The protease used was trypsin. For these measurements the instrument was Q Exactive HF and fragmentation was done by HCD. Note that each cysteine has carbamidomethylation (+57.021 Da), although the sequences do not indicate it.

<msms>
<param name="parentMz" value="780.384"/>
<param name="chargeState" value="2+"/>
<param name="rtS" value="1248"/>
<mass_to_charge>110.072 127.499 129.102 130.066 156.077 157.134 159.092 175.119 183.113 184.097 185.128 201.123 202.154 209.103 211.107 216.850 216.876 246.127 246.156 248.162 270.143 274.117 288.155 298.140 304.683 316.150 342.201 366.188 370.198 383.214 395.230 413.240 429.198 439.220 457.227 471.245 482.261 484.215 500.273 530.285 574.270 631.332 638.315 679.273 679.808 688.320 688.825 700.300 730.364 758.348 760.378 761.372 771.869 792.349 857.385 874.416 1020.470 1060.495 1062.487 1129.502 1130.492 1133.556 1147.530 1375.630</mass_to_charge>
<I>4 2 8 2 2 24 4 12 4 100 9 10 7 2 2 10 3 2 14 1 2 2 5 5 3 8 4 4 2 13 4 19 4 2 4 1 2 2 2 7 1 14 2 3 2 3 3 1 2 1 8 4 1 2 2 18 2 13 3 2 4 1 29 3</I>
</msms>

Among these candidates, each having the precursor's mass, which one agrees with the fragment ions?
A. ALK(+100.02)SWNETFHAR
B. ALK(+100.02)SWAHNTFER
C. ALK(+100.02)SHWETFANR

A (ALK(+100.02)SWNETFHAR).

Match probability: 0.90
Labelled peaks: {"110.072": "immonium H", "157.134": "a2", "159.092": "immonium W", "175.119": "y1", "185.128": "b2", "209.103": "internal HA", "246.156": "y2", "274.117": "internal SW", "288.155": "internal K(+100.02)S-CO", "298.140": "internal K(+100.02)S-H2O", "316.150": "internal K(+100.02)S", "342.201": "internal LK(+100.02)", "366.188": "y3-NH3", "383.214": "y3", "395.230": "b3-H2O", "413.240": "b3", "429.198": "y7-NH3^2+", "482.261": "b4-H2O", "500.273": "b4", "530.285": "y4", "574.270": "y9^2+", "631.332": "y5", "679.808": "y10-NH3^2+", "688.320": "y10^2+", "688.825": "y10^2+ M+1", "760.378": "y6", "771.869": "precursor-NH3^2+", "857.385": "y7-NH3", "874.416": "y7", "1060.495": "y8", "1130.492": "y9-NH3", "1147.530": "y9", "1375.630": "y10"}